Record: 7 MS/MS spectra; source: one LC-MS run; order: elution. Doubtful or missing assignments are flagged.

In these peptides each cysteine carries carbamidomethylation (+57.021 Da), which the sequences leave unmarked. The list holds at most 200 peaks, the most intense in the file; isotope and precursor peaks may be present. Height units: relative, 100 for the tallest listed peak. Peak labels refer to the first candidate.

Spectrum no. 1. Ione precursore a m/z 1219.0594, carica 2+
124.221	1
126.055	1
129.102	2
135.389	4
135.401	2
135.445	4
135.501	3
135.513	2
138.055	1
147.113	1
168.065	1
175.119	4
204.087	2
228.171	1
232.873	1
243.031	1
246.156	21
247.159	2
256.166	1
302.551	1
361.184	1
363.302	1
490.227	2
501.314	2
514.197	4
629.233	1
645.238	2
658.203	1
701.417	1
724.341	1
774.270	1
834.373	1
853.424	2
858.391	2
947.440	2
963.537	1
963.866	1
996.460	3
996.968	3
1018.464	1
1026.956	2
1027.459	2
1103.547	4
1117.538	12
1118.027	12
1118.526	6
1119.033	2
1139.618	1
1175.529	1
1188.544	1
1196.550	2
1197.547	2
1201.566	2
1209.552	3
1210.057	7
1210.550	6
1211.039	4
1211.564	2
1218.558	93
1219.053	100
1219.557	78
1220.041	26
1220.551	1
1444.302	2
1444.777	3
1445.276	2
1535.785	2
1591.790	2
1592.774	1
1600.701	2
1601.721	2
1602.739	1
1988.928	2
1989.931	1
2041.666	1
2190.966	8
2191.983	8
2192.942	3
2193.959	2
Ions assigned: 175.119 y1+ +R, 246.156 y2+ +A, 361.184 y3+ +D, 490.227 y4+ +E, 947.440 y8+, 1103.547 y9+ +R, 724.341 y12++ +TQD, 996.460 y17++, 1117.538 y19++ +LE, 2190.966 b19+, 1209.552 prec-H2O++, 1210.057 prec-NH3++, 1218.558 prec++, 247.159 y2+ isotope, 996.968 y17++ isotope, 1210.550 prec-NH3++ isotope, 1219.053 prec++ isotope, 1219.557 prec++ 2nd isotope, 2191.983 b19+ isotope
Hits:
- SDLESQLSETQDRLSQEEDAR as its M+1 isotope (0.99)
Modified residues: none
Observed mass: 2436.104 Da (M+1 peak)

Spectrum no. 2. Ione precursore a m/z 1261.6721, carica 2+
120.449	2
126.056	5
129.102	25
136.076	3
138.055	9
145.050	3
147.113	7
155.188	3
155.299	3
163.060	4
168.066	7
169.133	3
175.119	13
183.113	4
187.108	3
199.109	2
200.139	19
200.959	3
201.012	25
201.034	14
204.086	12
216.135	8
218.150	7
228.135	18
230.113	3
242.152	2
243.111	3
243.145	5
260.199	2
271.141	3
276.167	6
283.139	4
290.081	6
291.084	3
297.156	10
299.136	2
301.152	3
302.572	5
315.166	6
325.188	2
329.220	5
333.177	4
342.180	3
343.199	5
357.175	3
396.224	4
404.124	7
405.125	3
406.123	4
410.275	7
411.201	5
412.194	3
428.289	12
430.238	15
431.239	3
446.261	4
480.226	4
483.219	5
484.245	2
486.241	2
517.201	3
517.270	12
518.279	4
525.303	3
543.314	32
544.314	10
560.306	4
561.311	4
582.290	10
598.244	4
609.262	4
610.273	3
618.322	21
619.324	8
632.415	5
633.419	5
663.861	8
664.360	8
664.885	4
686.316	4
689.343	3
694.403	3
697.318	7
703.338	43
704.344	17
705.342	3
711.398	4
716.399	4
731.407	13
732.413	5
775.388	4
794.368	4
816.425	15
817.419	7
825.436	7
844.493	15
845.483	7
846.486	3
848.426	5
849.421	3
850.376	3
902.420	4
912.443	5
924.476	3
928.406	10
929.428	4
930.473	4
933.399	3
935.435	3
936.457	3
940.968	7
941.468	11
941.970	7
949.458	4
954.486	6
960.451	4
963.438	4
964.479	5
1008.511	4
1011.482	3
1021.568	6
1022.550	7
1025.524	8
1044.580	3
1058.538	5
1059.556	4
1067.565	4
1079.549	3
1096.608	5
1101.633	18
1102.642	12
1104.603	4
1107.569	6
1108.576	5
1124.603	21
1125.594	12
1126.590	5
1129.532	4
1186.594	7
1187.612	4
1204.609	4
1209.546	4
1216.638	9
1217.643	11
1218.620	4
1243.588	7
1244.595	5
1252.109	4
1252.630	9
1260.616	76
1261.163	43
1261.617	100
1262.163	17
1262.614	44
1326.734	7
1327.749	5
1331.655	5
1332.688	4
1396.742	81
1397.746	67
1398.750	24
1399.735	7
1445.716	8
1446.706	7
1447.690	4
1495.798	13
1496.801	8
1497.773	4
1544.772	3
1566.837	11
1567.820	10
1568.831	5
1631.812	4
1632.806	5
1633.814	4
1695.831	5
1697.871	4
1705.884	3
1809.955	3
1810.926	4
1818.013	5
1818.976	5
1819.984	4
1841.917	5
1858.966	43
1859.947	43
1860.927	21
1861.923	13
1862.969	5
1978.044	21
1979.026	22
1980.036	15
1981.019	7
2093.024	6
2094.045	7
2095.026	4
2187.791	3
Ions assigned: 175.119 y1+ +R, 276.167 y2+ +T, 703.338 y6+, 816.425 y7+ +L, 1058.538 y9+ +EI, 1186.594 y10+ +Q, 1396.742 y12+ +PI, 1495.798 y13+ +V, 1566.837 y14+ +A, 1809.955 y16+ +NE, 1978.044 y18+ +PA, 2093.024 y19+ +D, 329.220 b3+ +ISK, 428.289 b4+ +V, 543.314 b5+ +D, 711.398 b7+ +PA, 825.436 b8+ +N, 954.486 b9+ +E, 1025.524 b10+ +A, 1124.603 b11+ +V, 1818.013 b17+, 686.316 y6-NH3+, 1862.969 y17-H2O+, 183.113 b2-H2O+, 410.275 b4-H2O+, 525.303 b5-H2O+, 1008.511 b10-NH3+, 1107.569 b11-NH3+, 1204.609 b12-NH3+, 283.139 int PAN, 299.136 int PNS, 325.188 int LPN, 343.199 int KVD, 483.219 int PANEA, 582.290 int PANEAV, 544.314 b5+ isotope, 704.344 y6+ isotope, 705.342 y6+ 2nd isotope, 1108.576 b11-NH3+ isotope, 1397.746 y12+ isotope, 1398.750 y12+ 2nd isotope, 1496.801 y13+ isotope
Hits:
- ISKVDPANEAVPIQEILPNSETR as its M+2 isotope (0.99)
Modified residues: none
Observed mass: 2521.330 Da (M+2 peak)

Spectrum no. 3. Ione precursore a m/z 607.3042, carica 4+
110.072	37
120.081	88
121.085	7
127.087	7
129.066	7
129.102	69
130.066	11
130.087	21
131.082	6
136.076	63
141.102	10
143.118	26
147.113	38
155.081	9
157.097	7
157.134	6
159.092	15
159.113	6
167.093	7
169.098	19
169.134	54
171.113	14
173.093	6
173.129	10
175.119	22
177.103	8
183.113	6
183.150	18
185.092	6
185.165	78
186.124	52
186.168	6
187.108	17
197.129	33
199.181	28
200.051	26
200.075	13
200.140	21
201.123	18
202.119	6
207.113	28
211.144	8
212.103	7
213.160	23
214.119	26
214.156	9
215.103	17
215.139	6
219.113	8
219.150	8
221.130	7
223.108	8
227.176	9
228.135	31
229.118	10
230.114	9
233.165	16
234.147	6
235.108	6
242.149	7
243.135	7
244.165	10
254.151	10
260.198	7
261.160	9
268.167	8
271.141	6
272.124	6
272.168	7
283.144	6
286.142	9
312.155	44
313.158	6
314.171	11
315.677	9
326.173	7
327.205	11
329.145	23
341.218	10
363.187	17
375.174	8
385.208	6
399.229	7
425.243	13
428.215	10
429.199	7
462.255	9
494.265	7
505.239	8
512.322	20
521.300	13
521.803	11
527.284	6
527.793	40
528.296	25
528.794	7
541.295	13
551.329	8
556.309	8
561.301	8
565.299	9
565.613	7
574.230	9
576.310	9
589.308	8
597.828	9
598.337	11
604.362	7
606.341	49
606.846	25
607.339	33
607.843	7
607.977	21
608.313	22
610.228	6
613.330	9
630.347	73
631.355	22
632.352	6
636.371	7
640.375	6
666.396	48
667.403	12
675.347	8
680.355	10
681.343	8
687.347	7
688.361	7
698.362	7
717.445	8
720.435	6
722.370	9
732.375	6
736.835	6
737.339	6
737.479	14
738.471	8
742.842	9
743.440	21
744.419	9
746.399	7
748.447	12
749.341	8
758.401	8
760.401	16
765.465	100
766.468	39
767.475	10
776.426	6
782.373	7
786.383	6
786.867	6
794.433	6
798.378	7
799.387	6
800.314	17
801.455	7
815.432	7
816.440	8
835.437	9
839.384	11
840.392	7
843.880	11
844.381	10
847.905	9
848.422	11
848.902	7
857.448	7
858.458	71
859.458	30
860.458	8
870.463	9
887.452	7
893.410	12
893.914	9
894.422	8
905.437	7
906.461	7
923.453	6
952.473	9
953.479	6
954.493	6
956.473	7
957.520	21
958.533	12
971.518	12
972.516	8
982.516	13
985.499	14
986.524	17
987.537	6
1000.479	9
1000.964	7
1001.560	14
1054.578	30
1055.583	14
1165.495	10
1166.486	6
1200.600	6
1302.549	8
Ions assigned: 574.230 y5+, 800.314 y7+ +PE, 1165.495 y10+ +HVE, 1302.549 y11+ +H, 736.835 y13++ +AV, 843.880 y15++ +DV, 893.410 y16++ +V, 1000.479 y18++ +DV, 213.160 b2+ +VI, 327.205 b3+ +N, 541.295 b5+ +VD, 640.375 b6+ +V, 173.093 y2-H2O+, 185.165 a2+, 110.072 Imm-H, 186.168 a2+ isotope, 737.339 y13++ isotope, 844.381 y15++ isotope, 893.914 y16++ isotope, 894.422 y16++ 2nd isotope
Hits:
- VINVDVVDVAVHHVEPEHMDTA as its M+1 isotope (0.70)
Observed mass: 2425.188 Da (M+1 peak)

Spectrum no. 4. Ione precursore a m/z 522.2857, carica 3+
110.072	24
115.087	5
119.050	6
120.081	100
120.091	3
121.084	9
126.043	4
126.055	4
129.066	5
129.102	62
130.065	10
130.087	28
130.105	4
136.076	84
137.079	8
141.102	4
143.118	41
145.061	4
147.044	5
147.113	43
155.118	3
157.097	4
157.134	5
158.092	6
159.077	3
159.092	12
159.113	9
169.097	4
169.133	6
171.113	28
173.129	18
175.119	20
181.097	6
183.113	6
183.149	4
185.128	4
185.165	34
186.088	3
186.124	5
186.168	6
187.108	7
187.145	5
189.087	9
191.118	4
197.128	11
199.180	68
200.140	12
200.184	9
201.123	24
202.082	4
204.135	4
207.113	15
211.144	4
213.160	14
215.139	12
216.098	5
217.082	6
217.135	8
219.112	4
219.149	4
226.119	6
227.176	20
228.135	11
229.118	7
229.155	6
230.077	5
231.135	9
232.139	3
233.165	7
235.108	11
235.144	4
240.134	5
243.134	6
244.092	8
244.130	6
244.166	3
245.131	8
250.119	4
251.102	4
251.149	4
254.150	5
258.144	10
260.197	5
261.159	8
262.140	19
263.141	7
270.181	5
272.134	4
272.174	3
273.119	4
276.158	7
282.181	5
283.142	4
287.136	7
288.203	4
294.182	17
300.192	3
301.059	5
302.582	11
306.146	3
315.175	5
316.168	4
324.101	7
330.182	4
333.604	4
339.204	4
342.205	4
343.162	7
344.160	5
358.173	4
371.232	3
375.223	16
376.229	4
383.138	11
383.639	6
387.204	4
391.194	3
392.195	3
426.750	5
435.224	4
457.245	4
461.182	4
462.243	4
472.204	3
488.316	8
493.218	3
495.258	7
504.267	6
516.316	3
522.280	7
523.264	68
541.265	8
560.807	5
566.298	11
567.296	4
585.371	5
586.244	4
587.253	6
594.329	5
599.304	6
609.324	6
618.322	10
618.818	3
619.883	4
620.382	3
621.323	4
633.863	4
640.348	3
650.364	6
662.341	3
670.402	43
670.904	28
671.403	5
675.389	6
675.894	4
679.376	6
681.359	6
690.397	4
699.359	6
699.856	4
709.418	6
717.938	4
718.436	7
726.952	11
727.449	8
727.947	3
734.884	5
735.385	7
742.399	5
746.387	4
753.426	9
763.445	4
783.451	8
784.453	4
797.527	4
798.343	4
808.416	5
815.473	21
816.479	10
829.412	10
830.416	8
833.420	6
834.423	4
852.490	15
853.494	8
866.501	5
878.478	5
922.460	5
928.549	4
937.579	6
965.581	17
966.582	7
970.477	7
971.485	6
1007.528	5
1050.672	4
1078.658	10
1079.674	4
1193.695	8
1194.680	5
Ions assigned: 147.113 y1+ +K, 294.182 y2+ +F, 183.113 y3++ +A, 240.134 y4++ +N, 566.298 y5+ +S, 679.376 y6+ +L, 808.416 y7+ +E, 922.460 y8+ +N, 746.387 y14++, 171.113 b2+ +AV, 457.245 b5+ +TNA, 129.102 y1-H2O+, 130.087 y1-NH3+, 254.150 b3-H2O+, 143.118 a2+, 244.166 a3+, 273.119 int SNA, 287.136 int TNA, 358.173 int TNAA, 120.081 Imm-F, 121.084 Imm-F isotope, 130.105 y1-H2O+ isotope, 567.296 y5+ isotope
Hits:
- AVTNAAINELSNAFK as its M+2 isotope (0.80)
Observed mass: 1563.835 Da (M+2 peak)

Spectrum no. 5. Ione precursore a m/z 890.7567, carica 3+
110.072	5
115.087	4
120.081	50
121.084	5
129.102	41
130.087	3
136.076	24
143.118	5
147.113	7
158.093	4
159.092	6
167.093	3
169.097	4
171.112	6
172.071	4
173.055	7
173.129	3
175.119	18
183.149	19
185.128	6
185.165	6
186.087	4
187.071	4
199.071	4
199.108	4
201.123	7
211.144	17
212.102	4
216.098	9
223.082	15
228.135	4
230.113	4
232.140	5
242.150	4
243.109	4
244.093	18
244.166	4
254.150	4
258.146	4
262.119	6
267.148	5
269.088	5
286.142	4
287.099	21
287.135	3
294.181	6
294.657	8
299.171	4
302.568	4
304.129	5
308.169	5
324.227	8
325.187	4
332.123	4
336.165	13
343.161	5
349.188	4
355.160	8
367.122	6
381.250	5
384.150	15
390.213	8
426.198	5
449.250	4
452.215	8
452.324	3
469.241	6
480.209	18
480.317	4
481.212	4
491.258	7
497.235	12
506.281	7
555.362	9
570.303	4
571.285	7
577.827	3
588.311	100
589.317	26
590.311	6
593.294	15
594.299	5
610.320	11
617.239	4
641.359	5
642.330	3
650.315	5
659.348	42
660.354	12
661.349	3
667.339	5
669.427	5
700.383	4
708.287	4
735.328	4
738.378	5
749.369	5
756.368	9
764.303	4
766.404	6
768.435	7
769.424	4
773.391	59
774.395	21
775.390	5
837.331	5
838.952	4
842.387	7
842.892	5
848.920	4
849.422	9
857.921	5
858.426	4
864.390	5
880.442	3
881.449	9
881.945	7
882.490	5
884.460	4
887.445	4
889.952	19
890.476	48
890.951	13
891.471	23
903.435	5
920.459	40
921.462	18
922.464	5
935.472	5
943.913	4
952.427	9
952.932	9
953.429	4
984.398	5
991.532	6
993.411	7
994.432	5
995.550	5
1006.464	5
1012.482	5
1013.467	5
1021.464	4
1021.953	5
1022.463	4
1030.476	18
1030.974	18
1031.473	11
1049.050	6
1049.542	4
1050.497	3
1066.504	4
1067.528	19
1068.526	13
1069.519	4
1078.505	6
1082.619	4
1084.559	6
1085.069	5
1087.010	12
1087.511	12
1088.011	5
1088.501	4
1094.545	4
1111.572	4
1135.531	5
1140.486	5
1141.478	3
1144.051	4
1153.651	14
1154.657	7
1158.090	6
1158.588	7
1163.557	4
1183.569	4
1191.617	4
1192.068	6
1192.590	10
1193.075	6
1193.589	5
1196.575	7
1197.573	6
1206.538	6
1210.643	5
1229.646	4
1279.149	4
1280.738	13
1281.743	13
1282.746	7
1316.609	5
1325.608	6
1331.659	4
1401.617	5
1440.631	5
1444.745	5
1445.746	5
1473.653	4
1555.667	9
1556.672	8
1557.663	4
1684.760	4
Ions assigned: 175.119 y1+ +R, 390.213 y3+ +SQ, 491.258 y4+ +T, 588.311 y5+ +P, 294.657 y5++, 659.348 y6+ +A, 773.391 y7+ +N, 920.459 y8+ +F, 1067.528 y9+ +F, 1196.575 y10+ +E, 1325.608 y11+ +E, 1440.631 y12+ +D, 1555.667 y13+ +D, 842.387 y14++ +K, 952.427 y16++ +GY, 1030.476 y18++ +GV, 1087.010 y19++ +L, 1192.068 y21++ +PL, 173.055 b2+ +DG, 287.099 b3+ +N, 384.150 b4+ +P, 497.235 b5+ +L, 610.320 b6+ +L, 667.339 b7+ +G, 766.404 b8+ +V, 158.093 y1-NH3+, 570.303 y5-H2O+, 571.285 y5-NH3+, 286.142 y5-NH3++, 642.330 y6-NH3+, 756.368 y7-NH3+, 903.435 y8-NH3+, 452.215 y8-NH3++, 1050.497 y9-NH3+, 943.913 y16-NH3++, 1021.464 y18-H2O++, 1021.953 y18-NH3++, 1078.505 y19-NH3++, 1183.569 y21-NH3++, 269.088 b3-H2O+, 367.122 b4-NH3+, 480.209 b5-NH3+, 593.294 b6-NH3+, 650.315 b7-NH3+, 749.369 b8-NH3+, 469.241 a5+, 143.118 int LG-CO, 169.097 int AP, 171.112 int LG, 172.071 int GN, 183.149 int PL-CO, 186.087 int NA, 199.108 int PT, 211.144 int PL, 212.102 int NP, 216.098 int SQ, 262.119 int FN, 324.227 int PLL, 325.187 int NPL, 349.188 int GYK, 381.250 int PLLG, 480.317 int PLLGV, 120.081 Imm-F, 136.076 Imm-Y, 121.084 Imm-F isotope, 481.212 b5-NH3+ isotope, 589.317 y5+ isotope, 594.299 b6-NH3+ isotope, 660.354 y6+ isotope, 774.395 y7+ isotope, 842.892 y14++ isotope, 921.462 y8+ isotope, 922.464 y8+ 2nd isotope, 952.932 y16++ isotope, 953.429 y16++ 2nd isotope, 1022.463 y18-NH3++ isotope, 1030.974 y18++ isotope, 1031.473 y18++ 2nd isotope, 1068.526 y9+ isotope, 1087.511 y19++ isotope, 1088.011 y19++ 2nd isotope, 1197.573 y10+ isotope, 1556.672 y13+ isotope, 1557.663 y13+ 2nd isotope
Hits:
- DGNPLLGVGYKDDEEFFNAPTSQR as its M+1 isotope (0.99)
Modified residues: none
Observed mass: 2669.248 Da (M+1 peak)

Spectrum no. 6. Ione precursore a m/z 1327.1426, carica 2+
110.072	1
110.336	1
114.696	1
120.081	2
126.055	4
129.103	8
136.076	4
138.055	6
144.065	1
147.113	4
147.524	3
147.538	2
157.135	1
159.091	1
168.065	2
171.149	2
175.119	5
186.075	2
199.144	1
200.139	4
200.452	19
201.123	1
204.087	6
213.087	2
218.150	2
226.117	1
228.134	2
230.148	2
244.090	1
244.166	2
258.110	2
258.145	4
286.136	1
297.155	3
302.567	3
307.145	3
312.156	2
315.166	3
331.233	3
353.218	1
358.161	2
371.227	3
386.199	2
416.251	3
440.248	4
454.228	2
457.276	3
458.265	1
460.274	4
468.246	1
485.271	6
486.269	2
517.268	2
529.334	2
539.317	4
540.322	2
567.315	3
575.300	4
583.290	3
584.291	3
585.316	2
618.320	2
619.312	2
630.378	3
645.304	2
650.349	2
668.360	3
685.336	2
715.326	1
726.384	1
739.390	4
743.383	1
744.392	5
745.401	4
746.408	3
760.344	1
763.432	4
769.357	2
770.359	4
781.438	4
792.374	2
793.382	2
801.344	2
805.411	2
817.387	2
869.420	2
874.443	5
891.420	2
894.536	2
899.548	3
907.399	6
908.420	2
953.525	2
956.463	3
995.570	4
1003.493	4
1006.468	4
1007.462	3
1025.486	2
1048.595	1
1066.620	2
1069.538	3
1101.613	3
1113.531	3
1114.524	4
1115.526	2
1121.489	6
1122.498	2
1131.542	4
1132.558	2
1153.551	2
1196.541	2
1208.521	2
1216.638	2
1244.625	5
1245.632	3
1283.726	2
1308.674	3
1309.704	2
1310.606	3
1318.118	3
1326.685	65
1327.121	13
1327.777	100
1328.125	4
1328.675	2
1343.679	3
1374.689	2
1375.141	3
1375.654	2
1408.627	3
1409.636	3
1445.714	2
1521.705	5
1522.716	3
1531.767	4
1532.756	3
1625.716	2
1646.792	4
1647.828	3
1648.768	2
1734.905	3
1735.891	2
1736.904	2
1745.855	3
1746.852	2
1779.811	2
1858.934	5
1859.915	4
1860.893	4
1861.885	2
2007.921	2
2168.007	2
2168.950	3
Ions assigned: 147.113 y1+ +K, 218.150 y2+ +A, 331.233 y3+ +L, 460.274 y4+ +E, 575.300 y5+ +D, 874.443 y8+ +EGI, 1003.493 y9+ +E, 1131.542 y10+ +Q, 1244.625 y11+ +I, 1343.679 y12+ +V, 1531.767 y14+ +ST, 1646.792 y15+ +D, 1745.855 y16+ +V, 1860.893 y17+ +D, 2168.007 y19+ +CF, 200.139 b2+ +KA, 315.166 b3+ +D, 386.199 b4+ +A, 485.271 b5+ +V, 645.304 b6+ +C, 792.374 b7+ +F, 907.399 b8+ +D, 1006.468 b9+ +V, 1121.489 b10+ +D, 1208.521 b11+ +S, 1408.627 b13+ +TV, 1521.705 b14+ +I, 129.103 y1-H2O+, 201.123 y2-NH3+, 1113.531 y10-H2O+, 1114.524 y10-NH3+, 297.155 b3-H2O+, 468.246 b5-NH3+, 457.276 a5+, 1318.118 prec-NH3++, 358.161 int IDE, 120.081 Imm-F, 793.382 b7+ isotope, 1115.526 y10-NH3+ isotope, 1122.498 b10+ isotope, 1245.632 y11+ isotope, 1409.636 b13+ isotope, 1522.716 b14+ isotope, 1746.852 y16+ isotope, 1861.885 y17+ isotope
Hits:
- KADAVCFDVDSTVIQEEGIDELAK as its M+1 isotope (0.99)
Modified residues: only the fixed ones
Observed mass: 2652.271 Da (M+1 peak)

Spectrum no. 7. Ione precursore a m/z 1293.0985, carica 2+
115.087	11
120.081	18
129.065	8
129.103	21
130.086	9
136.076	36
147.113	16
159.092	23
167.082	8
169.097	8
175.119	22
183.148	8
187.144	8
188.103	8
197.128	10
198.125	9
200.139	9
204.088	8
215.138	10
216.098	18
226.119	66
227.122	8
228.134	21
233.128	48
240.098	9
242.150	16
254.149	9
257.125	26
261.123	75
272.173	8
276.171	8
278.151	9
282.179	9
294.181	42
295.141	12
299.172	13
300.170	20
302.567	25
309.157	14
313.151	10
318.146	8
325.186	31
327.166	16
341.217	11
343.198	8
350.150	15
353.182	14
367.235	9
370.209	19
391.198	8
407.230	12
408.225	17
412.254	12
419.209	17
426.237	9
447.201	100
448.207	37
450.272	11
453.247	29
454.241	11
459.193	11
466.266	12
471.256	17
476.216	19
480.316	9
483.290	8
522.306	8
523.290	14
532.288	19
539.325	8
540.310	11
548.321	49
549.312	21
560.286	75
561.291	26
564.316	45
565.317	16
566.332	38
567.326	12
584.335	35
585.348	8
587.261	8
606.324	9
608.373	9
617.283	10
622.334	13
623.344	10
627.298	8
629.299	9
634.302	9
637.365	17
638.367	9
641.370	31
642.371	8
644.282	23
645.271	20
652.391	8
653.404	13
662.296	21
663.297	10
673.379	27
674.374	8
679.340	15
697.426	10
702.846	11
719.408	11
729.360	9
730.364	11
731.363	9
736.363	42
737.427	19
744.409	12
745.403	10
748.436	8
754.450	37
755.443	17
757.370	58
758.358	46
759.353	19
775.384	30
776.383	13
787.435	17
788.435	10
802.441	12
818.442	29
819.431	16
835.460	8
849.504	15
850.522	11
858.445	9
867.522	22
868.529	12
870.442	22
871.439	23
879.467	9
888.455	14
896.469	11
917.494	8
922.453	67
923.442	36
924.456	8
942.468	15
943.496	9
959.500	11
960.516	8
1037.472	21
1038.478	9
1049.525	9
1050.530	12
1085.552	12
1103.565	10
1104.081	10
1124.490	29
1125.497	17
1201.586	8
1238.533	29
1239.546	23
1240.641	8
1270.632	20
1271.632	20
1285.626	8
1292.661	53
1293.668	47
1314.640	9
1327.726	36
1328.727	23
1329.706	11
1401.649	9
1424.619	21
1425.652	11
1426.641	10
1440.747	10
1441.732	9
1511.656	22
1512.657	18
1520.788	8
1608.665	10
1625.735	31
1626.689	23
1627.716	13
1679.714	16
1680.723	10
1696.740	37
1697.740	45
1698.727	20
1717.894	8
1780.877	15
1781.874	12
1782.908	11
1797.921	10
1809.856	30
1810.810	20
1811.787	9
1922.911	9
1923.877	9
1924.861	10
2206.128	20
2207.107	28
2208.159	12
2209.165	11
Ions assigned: 147.113 y1+ +K, 294.181 y2+ +F, 450.272 y4+ +GV, 564.316 y5+ +N, 679.340 y6+ +D, 736.363 y7+ +G, 922.453 y8+ +W, 1037.472 y9+ +D, 1124.490 y10+ +S, 1238.533 y11+ +N, 1424.619 y12+ +W, 1511.656 y13+ +S, 1626.689 y14+ +N(+0.98), 1697.740 y15+ +A, 1810.810 y16+ +I, 1923.877 y17+ +L, 216.098 b2+ +NT, 313.151 b3+ +P, 476.216 b4+ +Y, 662.296 b5+ +W, 775.384 b6+ +L, 888.455 b7+ +I, 959.500 b8+ +A, 129.103 y1-H2O+, 130.086 y1-NH3+, 276.171 y2-H2O+, 1608.665 y14-H2O+, 1679.714 y15-H2O+, 295.141 b3-H2O+, 459.193 b4-NH3+, 644.282 b5-H2O+, 645.271 b5-NH3+, 757.370 b6-H2O+, 758.358 b6-NH3+, 870.442 b7-H2O+, 871.439 b7-NH3+, 942.468 b8-NH3+, 188.103 a2+, 634.302 a5+, 447.201 int PYW, 560.286 int PYWL, 744.409 int PYWLIA, 120.081 Imm-F, 136.076 Imm-Y, 159.092 Imm-W, 448.207 int PYW isotope, 561.291 int PYWL isotope, 565.317 y5+ isotope, 663.297 b5+ isotope, 776.383 b6+ isotope, 1038.478 y9+ isotope, 1125.497 y10+ isotope, 1239.546 y11+ isotope, 1512.657 y13+ isotope, 1680.723 y15-H2O+ isotope
Hits:
- NTPYWLIAN(+0.98)SWNSDWGDNGVFK (0.45)
- NTPYWLIANSWNSDWGDNGVFK as its M+1 isotope (0.45)
Observed mass: 2584.182 Da

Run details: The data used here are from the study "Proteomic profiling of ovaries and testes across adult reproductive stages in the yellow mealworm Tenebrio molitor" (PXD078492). The sample under study is from Tenebrio molitor. Gonad proteins digested to peptides; EASY-nLC 1200 with C18 trap and 15 cm analytical column, 120-min gradient, Q Exactive HF, data-dependent acquisition. Recorded for this sample: material: ovary; time: 1 days post-eclosion. Enzymatic digestion was performed using trypsin. Acquisition: HCD on Q Exactive HF.